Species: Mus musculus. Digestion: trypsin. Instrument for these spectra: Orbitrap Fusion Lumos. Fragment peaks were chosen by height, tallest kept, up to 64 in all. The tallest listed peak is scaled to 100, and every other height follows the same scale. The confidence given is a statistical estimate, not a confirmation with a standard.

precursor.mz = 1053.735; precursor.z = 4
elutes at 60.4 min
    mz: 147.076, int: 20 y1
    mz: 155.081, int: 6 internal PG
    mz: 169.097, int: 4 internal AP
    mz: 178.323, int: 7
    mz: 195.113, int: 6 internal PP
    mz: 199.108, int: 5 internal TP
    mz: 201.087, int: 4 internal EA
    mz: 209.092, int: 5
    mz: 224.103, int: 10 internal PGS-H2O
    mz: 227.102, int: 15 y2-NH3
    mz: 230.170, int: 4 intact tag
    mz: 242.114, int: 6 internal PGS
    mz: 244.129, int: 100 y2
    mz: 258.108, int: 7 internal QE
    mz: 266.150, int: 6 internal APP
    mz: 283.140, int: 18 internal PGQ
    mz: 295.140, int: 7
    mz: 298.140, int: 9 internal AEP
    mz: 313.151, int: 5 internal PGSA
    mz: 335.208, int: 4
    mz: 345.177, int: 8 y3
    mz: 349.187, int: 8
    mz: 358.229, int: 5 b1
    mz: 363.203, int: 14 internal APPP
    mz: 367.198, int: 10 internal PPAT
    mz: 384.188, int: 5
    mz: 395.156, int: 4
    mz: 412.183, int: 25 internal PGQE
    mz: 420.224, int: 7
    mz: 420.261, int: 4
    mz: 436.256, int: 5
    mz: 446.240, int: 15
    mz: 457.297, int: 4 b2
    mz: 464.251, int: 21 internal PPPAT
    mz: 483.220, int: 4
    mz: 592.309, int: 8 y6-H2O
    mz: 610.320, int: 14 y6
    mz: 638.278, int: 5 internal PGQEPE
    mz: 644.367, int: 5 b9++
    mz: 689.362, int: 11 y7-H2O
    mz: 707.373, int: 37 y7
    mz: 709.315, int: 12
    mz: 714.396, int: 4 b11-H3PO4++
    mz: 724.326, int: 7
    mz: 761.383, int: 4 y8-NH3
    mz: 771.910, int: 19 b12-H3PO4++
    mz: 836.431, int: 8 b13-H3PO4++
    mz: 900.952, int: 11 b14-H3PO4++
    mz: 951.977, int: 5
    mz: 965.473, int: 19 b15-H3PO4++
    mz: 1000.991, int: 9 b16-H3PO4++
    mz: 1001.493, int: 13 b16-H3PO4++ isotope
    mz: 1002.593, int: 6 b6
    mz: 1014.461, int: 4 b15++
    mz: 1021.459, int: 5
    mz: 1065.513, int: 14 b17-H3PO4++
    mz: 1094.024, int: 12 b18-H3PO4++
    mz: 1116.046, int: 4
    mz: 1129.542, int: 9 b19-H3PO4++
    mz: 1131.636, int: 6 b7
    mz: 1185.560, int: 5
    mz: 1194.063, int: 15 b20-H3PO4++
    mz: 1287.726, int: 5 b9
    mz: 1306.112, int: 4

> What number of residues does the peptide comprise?
It contains 38 residues.

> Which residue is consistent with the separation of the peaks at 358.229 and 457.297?
The interval measures 99.068 and matches valine (V), residue mass 99.068.

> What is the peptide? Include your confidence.
[+229.1629]-QVFRLEEGVAS[+79.9663]DEEEAEGAEPGSAPGQEPEAPPPATPQ (prob. 0.99)